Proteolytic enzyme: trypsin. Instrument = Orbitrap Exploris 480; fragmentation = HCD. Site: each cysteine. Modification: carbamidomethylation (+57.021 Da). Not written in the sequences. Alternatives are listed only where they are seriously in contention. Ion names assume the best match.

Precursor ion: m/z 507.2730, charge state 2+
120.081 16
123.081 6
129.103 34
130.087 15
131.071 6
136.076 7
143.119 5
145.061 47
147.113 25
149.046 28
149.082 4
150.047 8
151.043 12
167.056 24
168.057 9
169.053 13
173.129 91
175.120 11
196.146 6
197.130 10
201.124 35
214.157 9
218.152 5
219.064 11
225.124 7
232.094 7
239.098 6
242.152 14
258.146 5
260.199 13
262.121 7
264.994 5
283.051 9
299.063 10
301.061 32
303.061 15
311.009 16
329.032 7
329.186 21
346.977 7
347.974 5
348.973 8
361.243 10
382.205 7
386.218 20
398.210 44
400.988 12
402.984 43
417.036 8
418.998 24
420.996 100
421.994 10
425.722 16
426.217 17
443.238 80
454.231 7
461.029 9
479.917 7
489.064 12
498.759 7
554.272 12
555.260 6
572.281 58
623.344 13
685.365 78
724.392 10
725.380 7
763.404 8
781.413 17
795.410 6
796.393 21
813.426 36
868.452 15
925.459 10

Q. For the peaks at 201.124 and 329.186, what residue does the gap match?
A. The gap is 128.062, which matches glutamine (Q), residue mass 128.059.

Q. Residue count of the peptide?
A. 10 residues long.

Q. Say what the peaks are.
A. 175.120 (y1) | 386.218 (y4) | 443.238 (y5) | 572.281 (y6) | 685.365 (y7) | 813.426 (y8) | 201.124 (b2) | 329.186 (b3) | 725.380 (b7) | 426.217 (y5-NH3) | 554.272 (y6-H2O) | 555.260 (y6-NH3) | 795.410 (y8-H2O) | 796.393 (y8-NH3) | 398.210 (y8-H2O++) | 173.129 (a2) | 498.759 (precursor-NH3++) | 214.157 (internal LQ-CO) | 242.152 (internal LQ)

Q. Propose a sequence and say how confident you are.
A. SLQLEGPGGR (very strong)

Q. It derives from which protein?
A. Protein ENHANCED DISEASE RESISTANCE 4 (EDR4, Q9FHK4), residues 322 to 331.

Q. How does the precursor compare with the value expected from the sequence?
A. Calculation gives m/z 507.2724, hence an error of +1.3 ppm.

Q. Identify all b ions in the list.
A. b2, b3 and b7.